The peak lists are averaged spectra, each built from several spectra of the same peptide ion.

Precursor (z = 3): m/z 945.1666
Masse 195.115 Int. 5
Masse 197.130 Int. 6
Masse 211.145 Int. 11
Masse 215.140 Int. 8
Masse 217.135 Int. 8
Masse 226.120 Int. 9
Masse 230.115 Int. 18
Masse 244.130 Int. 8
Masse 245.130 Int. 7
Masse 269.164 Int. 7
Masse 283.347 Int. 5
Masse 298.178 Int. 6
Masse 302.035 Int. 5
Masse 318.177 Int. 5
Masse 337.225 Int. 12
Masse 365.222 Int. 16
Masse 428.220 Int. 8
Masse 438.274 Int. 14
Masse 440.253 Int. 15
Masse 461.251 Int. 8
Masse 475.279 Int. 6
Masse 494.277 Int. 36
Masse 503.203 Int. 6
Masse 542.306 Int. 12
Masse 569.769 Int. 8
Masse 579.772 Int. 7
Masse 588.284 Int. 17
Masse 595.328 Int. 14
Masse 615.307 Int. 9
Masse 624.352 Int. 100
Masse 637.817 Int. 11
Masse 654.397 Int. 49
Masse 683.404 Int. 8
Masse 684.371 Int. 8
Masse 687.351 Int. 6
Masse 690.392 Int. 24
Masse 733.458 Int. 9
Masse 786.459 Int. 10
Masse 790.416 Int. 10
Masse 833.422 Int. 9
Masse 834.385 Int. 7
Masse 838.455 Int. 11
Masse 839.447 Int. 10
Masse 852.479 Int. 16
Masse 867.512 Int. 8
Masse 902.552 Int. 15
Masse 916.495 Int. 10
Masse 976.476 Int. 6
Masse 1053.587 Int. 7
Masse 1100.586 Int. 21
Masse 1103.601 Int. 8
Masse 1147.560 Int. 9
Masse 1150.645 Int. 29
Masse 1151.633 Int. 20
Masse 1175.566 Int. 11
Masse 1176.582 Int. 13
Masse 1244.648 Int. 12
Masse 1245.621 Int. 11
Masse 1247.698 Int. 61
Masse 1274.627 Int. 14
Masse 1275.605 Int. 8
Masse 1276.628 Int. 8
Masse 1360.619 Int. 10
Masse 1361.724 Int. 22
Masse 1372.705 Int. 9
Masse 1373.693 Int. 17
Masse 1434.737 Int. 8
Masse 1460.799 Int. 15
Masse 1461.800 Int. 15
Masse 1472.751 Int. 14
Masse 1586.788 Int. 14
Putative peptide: KTPMMSSALNNVVVNPPWNVPPTLAR, 0.90
Modifications: none
Elemental formula: C126H205N35O35S2
Monoisotopic mass: 2832.4779 Da
Intensity explained: 51%
Backbone bonds with an ion: 10 of 25
From protein: Probable L,D-transpeptidase YcbB (ycbB, P22525)
Order taken from the database: K1-A8, L9-N11, N19-V20, P21-R26
Labelled peaks: 654.397 -> y6, 867.512 -> y8, 1053.587 -> y9, 1150.645 -> y10, 1247.698 -> y11, 624.352 -> y11 2+, 1361.724 -> y12, 1460.799 -> y13, 834.385 -> b8, 1175.566 -> b11, 588.284 -> b11 2+, 1274.627 -> b12, 637.817 -> b12 2+, 1373.693 -> b13, 687.351 -> b13 2+, 1472.751 -> b14, 1586.788 -> b15, 1245.621 -> y23-NH3 2+, 579.772 -> b11-NH3 2+, 833.422 -> b16-H2O 2+, 1147.560 -> a11, 195.115 -> int. PP, 197.130 -> int. VP, 215.140 -> int. TL, 1151.633 -> y10 M+1, 1176.582 -> b11 M+1, 1461.800 -> y13 M+1

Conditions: Sample from Escherichia coli. Method used for fragmentation: HCD.